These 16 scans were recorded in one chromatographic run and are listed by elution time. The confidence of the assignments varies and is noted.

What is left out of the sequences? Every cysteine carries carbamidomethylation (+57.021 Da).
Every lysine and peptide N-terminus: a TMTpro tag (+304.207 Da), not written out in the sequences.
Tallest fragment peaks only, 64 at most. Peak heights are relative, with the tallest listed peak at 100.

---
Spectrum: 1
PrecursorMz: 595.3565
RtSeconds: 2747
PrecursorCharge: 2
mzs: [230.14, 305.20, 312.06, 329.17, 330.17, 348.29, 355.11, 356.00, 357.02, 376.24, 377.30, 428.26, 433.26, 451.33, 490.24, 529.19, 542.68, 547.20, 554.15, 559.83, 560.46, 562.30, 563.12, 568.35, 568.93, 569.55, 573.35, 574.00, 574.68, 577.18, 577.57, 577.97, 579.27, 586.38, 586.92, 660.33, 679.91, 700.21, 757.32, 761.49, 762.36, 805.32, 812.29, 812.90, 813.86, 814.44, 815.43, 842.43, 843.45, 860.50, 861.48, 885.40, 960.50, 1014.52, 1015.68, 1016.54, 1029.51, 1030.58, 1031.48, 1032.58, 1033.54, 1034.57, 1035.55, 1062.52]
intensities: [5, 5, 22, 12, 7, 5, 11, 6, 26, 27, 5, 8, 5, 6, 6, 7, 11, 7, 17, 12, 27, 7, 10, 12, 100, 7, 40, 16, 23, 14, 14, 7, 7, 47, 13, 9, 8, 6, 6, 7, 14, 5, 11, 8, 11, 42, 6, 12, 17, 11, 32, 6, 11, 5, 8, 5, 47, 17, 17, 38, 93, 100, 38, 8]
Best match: AGGAVTVPGR isolated at M+1, 0.85
Chemical formula: C45[13C]7H90N14[15N]2O15; Cleavages seen: 7 of 9; Organism: Streptomyces formicae
Annotated peaks: 329.17 (y3+), 348.29 (a1+), 376.24 (b1+), 377.30 (b1+ iso1), 428.26 (y4+), 433.26 (b2+), 490.24 (b3+), 529.19 (y5+), 660.33 (b5+), 761.49 (b6+), 842.43 (b7-H2O+), 860.50 (b7+), 1014.52 (b9+)

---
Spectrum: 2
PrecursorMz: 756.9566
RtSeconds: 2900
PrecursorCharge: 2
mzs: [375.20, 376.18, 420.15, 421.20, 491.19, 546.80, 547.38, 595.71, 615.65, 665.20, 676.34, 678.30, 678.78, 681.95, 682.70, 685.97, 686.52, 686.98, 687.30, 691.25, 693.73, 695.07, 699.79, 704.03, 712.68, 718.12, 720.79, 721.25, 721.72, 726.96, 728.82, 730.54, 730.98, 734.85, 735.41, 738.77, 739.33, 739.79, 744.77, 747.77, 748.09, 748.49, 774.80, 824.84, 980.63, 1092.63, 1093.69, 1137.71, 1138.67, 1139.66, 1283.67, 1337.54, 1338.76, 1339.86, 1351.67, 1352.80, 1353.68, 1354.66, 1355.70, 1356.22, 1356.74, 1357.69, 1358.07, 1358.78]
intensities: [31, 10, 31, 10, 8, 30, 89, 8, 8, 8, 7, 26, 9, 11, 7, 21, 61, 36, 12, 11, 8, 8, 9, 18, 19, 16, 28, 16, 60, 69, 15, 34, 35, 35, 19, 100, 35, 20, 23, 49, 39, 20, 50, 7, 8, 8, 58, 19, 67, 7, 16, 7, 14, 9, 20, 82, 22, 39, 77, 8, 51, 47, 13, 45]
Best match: no reliable match

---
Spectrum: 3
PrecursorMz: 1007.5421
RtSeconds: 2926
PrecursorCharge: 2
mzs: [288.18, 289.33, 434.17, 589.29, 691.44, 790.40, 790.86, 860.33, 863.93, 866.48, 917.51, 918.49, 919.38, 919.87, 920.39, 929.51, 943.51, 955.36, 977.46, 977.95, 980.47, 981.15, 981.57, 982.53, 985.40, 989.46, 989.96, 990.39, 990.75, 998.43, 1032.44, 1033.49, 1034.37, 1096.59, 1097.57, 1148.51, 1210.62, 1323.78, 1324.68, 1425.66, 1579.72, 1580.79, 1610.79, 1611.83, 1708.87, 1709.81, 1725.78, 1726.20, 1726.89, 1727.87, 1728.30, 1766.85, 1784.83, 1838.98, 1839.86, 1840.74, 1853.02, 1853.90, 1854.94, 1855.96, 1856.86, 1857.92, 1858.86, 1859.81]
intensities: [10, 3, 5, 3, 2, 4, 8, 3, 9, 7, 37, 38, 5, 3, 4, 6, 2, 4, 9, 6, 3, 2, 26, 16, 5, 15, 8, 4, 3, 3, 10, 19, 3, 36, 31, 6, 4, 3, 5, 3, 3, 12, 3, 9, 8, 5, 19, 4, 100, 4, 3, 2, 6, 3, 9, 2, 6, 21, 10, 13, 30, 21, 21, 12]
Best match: EKDDNLTGEDIR isolated at M+1, 0.95
Chemical formula: C72[13C]14H143N19[15N]4O31; Cleavages seen: 10 of 11; Organism: Streptomyces formicae
Annotated peaks: 288.18 (y2+), 434.17 (b1+), 589.29 (y5+), 790.86 (y11++), 863.93 (b10++), 866.48 (b2+), 917.51 (y8+), 981.57 (b3+), 982.53 (b3+ iso1), 1032.44 (y9+), 1096.59 (b4+), 1097.57 (b4+ iso1), 1210.62 (b5+), 1323.78 (b6+), 1579.72 (y11+), 1610.79 (b9+), 1708.87 (b10-NH3+), 1709.81 (b10-NH3+ iso1), 1725.78 (b10+), 1838.98 (b11+)

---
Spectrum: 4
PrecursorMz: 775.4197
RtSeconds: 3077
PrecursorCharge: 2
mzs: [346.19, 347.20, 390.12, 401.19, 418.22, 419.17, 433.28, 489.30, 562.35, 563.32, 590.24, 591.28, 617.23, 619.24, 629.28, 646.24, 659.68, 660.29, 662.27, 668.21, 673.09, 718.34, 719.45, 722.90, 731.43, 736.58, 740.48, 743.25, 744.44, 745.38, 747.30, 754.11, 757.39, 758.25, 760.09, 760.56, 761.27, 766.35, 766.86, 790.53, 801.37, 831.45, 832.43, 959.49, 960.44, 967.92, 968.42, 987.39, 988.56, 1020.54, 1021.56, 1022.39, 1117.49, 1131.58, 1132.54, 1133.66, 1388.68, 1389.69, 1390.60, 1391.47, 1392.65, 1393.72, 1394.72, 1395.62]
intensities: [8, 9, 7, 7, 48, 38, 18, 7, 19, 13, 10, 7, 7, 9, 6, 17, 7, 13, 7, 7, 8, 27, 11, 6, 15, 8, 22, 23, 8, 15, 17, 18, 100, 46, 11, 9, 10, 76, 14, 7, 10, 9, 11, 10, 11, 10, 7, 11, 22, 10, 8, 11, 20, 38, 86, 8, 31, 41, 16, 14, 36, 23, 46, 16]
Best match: QEGVAGLGDGVSR isolated at M+1, 0.99
Chemical formula: C58[13C]7H110N18[15N]2O23; Cleavages seen: 6 of 12; Organism: Streptomyces formicae
Annotated peaks: 401.19 (y4-NH3+), 418.22 (y4+), 433.28 (b1+), 562.35 (b2+), 590.24 (y6+), 619.24 (b3+), 718.34 (b4+), 719.45 (b4+ iso1), 831.45 (y9+), 959.49 (b7+), 987.39 (y11+), 988.56 (a8+), 1131.58 (b9+)

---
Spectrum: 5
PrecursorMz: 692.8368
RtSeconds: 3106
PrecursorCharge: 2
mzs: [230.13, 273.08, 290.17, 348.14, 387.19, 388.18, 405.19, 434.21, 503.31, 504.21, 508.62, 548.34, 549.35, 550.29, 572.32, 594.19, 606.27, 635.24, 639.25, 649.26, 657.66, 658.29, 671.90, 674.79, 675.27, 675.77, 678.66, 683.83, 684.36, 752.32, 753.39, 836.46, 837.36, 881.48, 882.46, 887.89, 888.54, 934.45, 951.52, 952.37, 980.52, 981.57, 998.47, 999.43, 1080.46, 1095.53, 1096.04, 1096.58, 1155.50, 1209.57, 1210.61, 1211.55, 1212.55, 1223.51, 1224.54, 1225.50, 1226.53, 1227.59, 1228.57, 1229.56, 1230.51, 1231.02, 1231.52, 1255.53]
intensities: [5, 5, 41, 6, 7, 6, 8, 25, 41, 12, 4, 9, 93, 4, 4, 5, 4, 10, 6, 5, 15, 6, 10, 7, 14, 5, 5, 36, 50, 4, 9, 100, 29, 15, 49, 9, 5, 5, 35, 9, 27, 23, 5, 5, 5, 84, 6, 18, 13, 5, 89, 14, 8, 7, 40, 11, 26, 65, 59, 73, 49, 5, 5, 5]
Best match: EN(deam)GFEVNDR, 0.85 / ENGFEVN(deam)DR, 0.10
The site of the modification is ambiguous.
Chemical formula: C52[13C]7H90N14[15N]2O22; Cleavages seen: 8 of 8; Organism: Streptomyces formicae
Annotated peaks, taking the likeliest candidate: 273.08 (y2-NH3+), 290.17 (y2+), 387.19 (y3-NH3+), 434.21 (b1+), 503.31 (y4+), 504.21 (y4+ iso1), 549.35 (b2+), 550.29 (b2+ iso1), 606.27 (b3+), 683.83 (parent-H2O++), 753.39 (b4+), 836.46 (y7+), 837.36 (y7+ iso1), 882.46 (b5+), 934.45 (y8-NH3+), 951.52 (y8+), 952.37 (y8+ iso1), 981.57 (b6+), 1095.53 (b7+), 1210.61 (b8+), 1211.55 (b8+ iso1)

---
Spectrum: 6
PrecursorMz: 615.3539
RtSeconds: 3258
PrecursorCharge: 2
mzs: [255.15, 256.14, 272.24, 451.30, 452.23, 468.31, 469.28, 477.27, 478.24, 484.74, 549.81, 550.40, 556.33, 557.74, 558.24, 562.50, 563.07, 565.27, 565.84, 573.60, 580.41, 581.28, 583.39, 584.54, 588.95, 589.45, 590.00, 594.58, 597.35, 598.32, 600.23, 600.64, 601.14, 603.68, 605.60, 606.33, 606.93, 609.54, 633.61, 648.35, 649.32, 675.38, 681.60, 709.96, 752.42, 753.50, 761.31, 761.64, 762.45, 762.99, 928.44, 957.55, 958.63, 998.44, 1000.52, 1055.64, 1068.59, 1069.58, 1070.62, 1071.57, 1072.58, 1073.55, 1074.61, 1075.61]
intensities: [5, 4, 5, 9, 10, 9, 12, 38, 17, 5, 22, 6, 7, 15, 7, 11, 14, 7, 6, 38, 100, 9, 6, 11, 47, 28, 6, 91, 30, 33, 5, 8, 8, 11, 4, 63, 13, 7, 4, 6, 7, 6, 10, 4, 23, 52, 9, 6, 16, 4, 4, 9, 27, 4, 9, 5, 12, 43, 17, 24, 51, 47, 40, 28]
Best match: GDGGGIPVPR isolated at M+1, 0.45
Annotated peaks: 255.15 (y2-NH3+), 272.24 (y2+), 451.30 (y4-NH3+), 468.31 (y4+), 477.27 (b2+), 606.33 (parent-H2O++), 648.35 (b5+), 752.42 (y8+), 761.31 (b6+), 957.55 (b8+)

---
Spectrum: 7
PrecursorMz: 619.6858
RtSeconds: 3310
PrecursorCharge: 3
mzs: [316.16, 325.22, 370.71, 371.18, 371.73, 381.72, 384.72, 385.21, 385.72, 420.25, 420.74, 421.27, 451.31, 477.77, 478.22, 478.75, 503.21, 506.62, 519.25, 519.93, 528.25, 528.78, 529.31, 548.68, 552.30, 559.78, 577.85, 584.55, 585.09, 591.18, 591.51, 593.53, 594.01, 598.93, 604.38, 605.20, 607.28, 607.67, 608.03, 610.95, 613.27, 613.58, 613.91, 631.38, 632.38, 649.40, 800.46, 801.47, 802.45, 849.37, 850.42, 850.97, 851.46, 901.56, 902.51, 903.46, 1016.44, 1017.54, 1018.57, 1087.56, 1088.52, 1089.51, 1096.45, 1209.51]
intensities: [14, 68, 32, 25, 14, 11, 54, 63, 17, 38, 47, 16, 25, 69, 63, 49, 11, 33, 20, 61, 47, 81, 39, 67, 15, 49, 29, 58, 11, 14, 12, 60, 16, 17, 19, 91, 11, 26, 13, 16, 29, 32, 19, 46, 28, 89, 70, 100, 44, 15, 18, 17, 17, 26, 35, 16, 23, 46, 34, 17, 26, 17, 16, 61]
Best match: VLGGHADTPVTQVTR isolated at M+2, 0.99
Chemical formula: C74[13C]7H136N22[15N]2O25; Cleavages seen: 7 of 14; Organism: Streptomyces formicae
Annotated peaks: 384.72 (b5++), 420.25 (b6++), 451.31 (y8++), 477.77 (b7++), 503.21 (y4+), 519.25 (b8-H2O++), 528.78 (b8++), 604.38 (y5+), 631.38 (b4+), 800.46 (y7+), 901.56 (y8+), 1016.44 (y9+), 1087.56 (y10+)

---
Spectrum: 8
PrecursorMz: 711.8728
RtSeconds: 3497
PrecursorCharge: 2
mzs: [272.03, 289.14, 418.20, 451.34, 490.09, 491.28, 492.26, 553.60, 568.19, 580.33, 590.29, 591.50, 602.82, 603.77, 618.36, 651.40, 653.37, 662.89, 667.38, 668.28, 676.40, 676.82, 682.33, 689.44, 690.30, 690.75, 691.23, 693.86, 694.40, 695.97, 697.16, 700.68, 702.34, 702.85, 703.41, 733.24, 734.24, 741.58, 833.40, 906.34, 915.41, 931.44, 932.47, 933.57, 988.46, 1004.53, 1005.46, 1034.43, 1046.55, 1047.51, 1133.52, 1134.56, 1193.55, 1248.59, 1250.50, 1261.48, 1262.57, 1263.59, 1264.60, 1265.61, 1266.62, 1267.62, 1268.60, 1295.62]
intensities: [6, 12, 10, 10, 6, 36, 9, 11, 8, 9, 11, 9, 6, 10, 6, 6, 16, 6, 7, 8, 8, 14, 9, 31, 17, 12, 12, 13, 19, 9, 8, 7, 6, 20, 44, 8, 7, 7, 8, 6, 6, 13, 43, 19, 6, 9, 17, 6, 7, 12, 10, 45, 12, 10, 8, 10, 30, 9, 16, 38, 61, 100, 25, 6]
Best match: ADVVWEENR isolated at M+1, 0.75
Annotated peaks: 272.03 (y2-NH3+), 289.14 (y2+), 418.20 (y3+), 491.28 (b2+), 492.26 (b2+ iso1), 590.29 (b3+), 689.44 (b4+), 690.30 (b4+ iso1), 702.34 (parent-H2O++), 733.24 (y5+), 931.44 (y7+), 1004.53 (b6+), 1046.55 (y8+), 1133.52 (b7+)

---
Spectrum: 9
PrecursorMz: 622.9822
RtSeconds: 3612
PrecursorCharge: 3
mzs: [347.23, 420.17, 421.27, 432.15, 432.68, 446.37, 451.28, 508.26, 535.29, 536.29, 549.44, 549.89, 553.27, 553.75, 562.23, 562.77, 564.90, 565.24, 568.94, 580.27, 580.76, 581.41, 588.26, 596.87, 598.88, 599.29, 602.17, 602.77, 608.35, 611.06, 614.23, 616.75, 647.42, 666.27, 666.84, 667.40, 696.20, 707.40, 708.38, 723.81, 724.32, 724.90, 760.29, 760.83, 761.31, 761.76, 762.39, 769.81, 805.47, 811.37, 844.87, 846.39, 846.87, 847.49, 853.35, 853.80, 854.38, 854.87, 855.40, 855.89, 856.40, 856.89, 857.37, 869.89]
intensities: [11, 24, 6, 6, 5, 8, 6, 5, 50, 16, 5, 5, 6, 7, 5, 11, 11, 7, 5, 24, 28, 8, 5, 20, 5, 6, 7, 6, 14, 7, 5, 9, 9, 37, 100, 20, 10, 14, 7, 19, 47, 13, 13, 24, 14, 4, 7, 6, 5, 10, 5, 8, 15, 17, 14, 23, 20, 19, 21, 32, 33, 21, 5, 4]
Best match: DDGDRLEVWETAR isolated at M+1, 0.99
Chemical formula: C73[13C]7H125N21[15N]2O28; Cleavages seen: 9 of 12; Organism: Streptomyces formicae
Annotated peaks: 347.23 (y3+), 420.17 (b1+), 421.27 (b1+ iso1), 535.29 (b2+), 536.29 (b2+ iso1), 553.27 (b7++), 580.76 (y9++), 602.77 (b8++), 616.75 (parent-H2O+++), 666.27 (y11++), 696.20 (b9++), 707.40 (b4+), 708.38 (b4+ iso1), 724.32 (y12++), 760.83 (b10++), 761.31 (y6+), 811.37 (b11++), 846.87 (b12++)

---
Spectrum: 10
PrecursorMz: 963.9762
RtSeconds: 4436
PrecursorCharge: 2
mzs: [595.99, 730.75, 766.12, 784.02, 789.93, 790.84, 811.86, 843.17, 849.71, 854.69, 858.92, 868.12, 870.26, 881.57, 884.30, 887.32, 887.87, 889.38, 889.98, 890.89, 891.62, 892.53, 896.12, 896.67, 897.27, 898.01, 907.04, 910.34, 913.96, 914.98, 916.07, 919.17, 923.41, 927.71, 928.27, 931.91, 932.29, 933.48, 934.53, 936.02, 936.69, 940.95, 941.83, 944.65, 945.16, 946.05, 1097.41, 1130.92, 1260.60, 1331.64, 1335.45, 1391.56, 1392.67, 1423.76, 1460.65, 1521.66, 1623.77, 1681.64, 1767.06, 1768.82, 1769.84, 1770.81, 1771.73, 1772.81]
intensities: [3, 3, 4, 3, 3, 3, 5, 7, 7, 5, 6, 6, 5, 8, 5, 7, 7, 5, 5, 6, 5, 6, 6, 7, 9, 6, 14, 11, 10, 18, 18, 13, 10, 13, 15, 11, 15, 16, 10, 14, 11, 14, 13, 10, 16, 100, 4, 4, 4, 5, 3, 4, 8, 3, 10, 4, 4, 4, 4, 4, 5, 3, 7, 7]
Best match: TEGPEDFSAALEEAR isolated at M+1, 0.60
Annotated peaks: 933.48 (b6+), 934.53 (b6+ iso1), 1391.56 (y13+)

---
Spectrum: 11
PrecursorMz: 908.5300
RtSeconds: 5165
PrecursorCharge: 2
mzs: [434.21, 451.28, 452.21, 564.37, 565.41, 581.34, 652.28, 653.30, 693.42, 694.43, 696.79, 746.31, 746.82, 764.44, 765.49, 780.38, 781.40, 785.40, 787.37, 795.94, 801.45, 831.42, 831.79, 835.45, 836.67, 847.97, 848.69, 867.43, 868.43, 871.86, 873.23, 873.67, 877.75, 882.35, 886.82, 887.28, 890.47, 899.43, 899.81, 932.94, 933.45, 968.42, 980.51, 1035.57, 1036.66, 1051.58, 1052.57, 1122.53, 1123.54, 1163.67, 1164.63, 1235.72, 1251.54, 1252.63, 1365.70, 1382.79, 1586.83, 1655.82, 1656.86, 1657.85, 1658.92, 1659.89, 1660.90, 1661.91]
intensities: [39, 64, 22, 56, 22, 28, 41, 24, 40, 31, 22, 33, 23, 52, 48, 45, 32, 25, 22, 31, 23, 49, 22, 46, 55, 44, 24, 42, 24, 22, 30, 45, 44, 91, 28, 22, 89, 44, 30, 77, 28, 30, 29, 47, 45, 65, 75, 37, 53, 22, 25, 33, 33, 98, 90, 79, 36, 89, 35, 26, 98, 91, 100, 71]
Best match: EFAQSLAAELK isolated at M+1, 0.99
Chemical formula: C70[13C]14H137N15[15N]4O24; Cleavages seen: 10 of 10; Organism: Streptomyces formicae
Annotated peaks: 434.21 (b1+), 451.28 (y1+), 452.21 (y1+ iso1), 564.37 (y2+), 565.41 (y2+ iso1), 581.34 (b2+), 652.28 (b3+), 693.42 (y3+), 764.44 (y4+), 780.38 (b4+), 835.45 (y5+), 867.43 (b5+), 868.43 (b5+ iso1), 899.81 (parent-NH3++), 980.51 (b6+), 1035.57 (y7+), 1051.58 (b7+), 1122.53 (b8+), 1163.67 (y8+), 1251.54 (b9+)

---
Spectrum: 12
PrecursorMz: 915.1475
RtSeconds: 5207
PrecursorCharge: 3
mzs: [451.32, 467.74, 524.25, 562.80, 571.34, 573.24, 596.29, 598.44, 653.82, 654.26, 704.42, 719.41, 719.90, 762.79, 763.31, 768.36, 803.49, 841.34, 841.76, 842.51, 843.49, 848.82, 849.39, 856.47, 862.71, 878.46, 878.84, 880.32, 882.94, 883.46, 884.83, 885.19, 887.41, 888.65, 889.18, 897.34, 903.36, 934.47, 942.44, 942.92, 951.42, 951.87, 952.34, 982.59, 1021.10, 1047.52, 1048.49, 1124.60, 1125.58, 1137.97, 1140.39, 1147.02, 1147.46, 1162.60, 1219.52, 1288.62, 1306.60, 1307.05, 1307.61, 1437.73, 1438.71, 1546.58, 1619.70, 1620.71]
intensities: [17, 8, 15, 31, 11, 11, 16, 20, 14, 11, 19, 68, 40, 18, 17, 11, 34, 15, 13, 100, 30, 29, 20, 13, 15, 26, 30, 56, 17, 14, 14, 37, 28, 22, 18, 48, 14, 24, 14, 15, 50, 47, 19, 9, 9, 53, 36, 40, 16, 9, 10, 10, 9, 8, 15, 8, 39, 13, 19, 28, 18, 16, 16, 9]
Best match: DANVVMIN(deam)GSPTDPNAPFFK, 0.98
Chemical formula: C111[13C]14H193N25[15N]4O37S; Cleavages seen: 10 of 19; Organism: Streptomyces formicae
Annotated peaks: 451.32 (y1+), 562.80 (y7++), 598.44 (y2+), 653.82 (b10++), 704.42 (b4+), 719.41 (y10++), 762.79 (y11++), 803.49 (b5+), 842.51 (y4+), 843.49 (y4+ iso1), 848.82 (y13++), 934.47 (b6+), 942.44 (b16-H2O++), 951.42 (b16++), 1047.52 (b7+), 1048.49 (b7+ iso1), 1124.60 (y7+), 1125.58 (y7+ iso1), 1147.02 (b19++), 1162.60 (b8+ or y19++), 1219.52 (b9+), 1288.62 (b10-H2O+), 1306.60 (b10+), 1437.73 (y10+), 1438.71 (y10+ iso1), 1619.70 (b13+), 1620.71 (b13+ iso1)

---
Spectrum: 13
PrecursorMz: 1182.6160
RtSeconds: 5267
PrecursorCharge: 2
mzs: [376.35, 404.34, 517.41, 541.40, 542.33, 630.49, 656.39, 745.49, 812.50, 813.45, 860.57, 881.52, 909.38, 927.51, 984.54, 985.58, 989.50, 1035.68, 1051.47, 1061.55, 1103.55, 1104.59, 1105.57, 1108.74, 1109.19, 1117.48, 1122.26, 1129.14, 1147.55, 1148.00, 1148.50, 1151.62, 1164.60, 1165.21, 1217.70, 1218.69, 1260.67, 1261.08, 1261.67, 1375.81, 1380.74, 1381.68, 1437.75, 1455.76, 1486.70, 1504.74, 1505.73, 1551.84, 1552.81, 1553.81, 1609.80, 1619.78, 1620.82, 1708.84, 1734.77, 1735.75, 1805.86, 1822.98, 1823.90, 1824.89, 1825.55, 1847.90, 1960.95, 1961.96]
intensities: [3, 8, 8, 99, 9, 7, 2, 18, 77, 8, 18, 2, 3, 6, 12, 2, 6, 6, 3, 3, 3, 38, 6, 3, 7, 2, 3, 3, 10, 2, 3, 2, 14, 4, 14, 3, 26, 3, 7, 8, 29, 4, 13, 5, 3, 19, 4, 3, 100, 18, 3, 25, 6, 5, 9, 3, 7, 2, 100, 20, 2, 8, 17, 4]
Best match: VLLDDEDLYGN(deam)GVDPVAVR, 0.95
Chemical formula: C98[13C]7H167N23[15N]2O36; Cleavages seen: 14 of 18; Organism: Streptomyces formicae
Annotated peaks: 376.35 (a1+), 404.34 (b1+), 517.41 (b2+), 541.40 (y5+), 542.33 (y5+ iso1), 630.49 (b3+), 656.39 (y6+), 745.49 (b4+), 812.50 (y8+), 813.45 (y8+ iso1), 860.57 (b5+), 927.51 (y9+), 984.54 (y10+), 985.58 (y10+ iso1), 989.50 (b6+), 1104.59 (b7+), 1105.57 (b7+ iso1), 1147.55 (y11+), 1217.70 (b8+), 1218.69 (b8+ iso1), 1260.67 (y12+), 1375.81 (y13+), 1380.74 (b9+), 1381.68 (b9+ iso1), 1437.75 (b10+), 1486.70 (y14-H2O+), 1504.74 (y14+), 1505.73 (y14+ iso1), 1552.81 (b11+), 1553.81 (b11+ iso1), 1609.80 (b12+), 1619.78 (y15+), 1620.82 (y15+ iso1), 1708.84 (b13+), 1734.77 (y16+), 1735.75 (y16+ iso1), 1805.86 (b14-H2O+), 1823.90 (b14+), 1824.89 (b14+ iso1), 1847.90 (y17+), 1960.95 (y18+), 1961.96 (y18+ iso1)

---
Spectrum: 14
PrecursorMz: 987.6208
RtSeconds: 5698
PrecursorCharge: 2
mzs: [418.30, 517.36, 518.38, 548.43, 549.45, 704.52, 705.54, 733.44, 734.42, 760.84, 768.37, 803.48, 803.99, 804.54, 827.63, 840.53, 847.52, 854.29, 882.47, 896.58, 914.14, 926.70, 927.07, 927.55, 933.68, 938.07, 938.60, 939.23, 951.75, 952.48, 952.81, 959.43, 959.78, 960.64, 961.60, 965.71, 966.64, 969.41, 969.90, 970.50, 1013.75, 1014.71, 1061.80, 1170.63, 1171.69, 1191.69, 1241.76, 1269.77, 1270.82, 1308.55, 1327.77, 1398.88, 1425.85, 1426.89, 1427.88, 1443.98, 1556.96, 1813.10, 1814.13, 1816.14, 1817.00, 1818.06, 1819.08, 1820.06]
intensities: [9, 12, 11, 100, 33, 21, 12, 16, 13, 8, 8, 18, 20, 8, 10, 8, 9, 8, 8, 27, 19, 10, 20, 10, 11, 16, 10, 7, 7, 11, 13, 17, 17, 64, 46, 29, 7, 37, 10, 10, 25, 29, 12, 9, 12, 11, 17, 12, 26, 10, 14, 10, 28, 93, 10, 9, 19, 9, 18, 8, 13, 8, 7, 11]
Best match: LLSDGGLPIVGVPK isolated at M+1, 0.99
Chemical formula: C79[13C]14H159N17[15N]4O24; Cleavages seen: 7 of 13; Organism: Streptomyces formicae
Annotated peaks: 418.30 (b1+), 548.43 (y2+), 549.45 (y2+ iso1), 704.52 (y4+), 733.44 (b4+), 803.48 (y5+), 847.52 (b6+), 960.64 (b7+), 961.60 (b7+ iso1), 1013.75 (y7+), 1170.63 (b9+), 1269.77 (b10+), 1425.85 (b12+ or y12-NH3+)

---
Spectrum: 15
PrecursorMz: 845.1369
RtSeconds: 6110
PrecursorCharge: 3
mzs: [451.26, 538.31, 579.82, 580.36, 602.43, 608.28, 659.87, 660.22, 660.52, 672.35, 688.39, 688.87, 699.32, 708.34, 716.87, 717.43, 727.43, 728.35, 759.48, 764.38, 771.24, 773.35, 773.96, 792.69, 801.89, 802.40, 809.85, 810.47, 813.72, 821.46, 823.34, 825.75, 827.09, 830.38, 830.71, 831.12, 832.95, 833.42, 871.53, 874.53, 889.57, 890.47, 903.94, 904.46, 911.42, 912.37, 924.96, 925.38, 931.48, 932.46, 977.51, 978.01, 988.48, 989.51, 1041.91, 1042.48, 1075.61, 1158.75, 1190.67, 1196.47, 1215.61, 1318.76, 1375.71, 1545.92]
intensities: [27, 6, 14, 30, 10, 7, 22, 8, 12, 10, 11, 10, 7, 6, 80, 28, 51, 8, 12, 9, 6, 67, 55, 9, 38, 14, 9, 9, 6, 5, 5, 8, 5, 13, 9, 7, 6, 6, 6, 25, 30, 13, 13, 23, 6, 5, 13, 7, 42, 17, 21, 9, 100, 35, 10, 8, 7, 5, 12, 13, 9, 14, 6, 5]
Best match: VVVSTVWN(deam)GAGGIGGFFEK, 0.99
Chemical formula: C106[13C]14H183N23[15N]4O32; Cleavages seen: 13 of 18; Organism: Streptomyces formicae
Annotated peaks: 451.26 (y1+), 538.31 (b7++), 579.82 (y8++), 580.36 (y2+), 602.43 (b3+), 608.28 (y9++), 659.87 (b10++), 672.35 (y11++), 688.39 (b11++), 716.87 (b12++), 727.43 (y3+), 728.35 (y3+ iso1), 764.38 (b13-H2O++), 773.35 (b13++), 801.89 (b14++), 821.46 (b15-H2O++), 830.38 (b15++), 871.53 (b6-H2O+), 874.53 (y4+), 889.57 (b6+), 890.47 (b6+ iso1), 904.46 (b16++), 931.48 (y5+), 932.46 (y5+ iso1), 977.51 (b17++), 988.48 (y6+), 989.51 (y6+ iso1), 1041.91 (b18++), 1075.61 (b7+), 1158.75 (y8+), 1190.67 (b8+), 1215.61 (y9+), 1318.76 (b10+), 1375.71 (b11+), 1545.92 (b13+)

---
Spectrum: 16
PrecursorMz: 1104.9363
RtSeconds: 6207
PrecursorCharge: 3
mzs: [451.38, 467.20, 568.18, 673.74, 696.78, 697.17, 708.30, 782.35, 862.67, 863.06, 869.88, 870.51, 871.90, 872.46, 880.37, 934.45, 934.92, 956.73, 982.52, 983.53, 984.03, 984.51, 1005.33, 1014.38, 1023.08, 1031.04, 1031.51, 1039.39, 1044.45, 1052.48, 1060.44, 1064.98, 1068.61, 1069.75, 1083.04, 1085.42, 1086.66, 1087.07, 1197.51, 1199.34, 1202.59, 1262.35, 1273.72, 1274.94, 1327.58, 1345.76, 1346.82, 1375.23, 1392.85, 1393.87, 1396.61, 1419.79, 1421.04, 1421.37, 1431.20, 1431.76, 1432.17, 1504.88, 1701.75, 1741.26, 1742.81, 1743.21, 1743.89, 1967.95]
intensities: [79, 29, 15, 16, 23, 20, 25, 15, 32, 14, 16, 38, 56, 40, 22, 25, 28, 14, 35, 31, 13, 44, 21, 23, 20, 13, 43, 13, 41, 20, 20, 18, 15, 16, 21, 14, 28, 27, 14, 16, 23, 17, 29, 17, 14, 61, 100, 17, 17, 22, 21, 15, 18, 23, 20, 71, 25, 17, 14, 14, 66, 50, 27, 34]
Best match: AVSLN(deam)VEDFIFQAEVPQEEVAQIK, 0.55 / AVSLNVEDFIFQ(deam)AEVPQEEVAQIK, 0.15
The site of the modification is ambiguous.
Annotated peaks, taking the likeliest candidate: 451.38 (y1+), 673.74 (y9++), 862.67 (y5+), 870.51 (b13++), 872.46 (b6-NH3+), 934.92 (b14++), 984.51 (b15++), 1262.35 (y19++), 1345.76 (y9+), 1375.23 (b22++), 1393.87 (b10+), 1419.79 (y22++), 1431.76 (b23++), 1967.95 (b15+)

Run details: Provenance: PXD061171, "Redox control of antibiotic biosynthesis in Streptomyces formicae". Biological source: Streptomyces formicae. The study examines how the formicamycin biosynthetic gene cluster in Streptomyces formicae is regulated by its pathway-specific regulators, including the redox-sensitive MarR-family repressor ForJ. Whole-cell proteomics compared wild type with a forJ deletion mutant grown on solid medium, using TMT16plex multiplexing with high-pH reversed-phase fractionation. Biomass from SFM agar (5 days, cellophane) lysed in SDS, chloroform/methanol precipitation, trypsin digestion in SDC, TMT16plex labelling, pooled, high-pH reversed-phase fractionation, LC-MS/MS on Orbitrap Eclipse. The sample: material: whole-cell biomass; medium: SFM agar; time: 5 days growth. Cleaved with trypsin. Fragmentation was carried out by CID, with Orbitrap Eclipse as the instrument. Fragment tolerance: 0.5 m/z.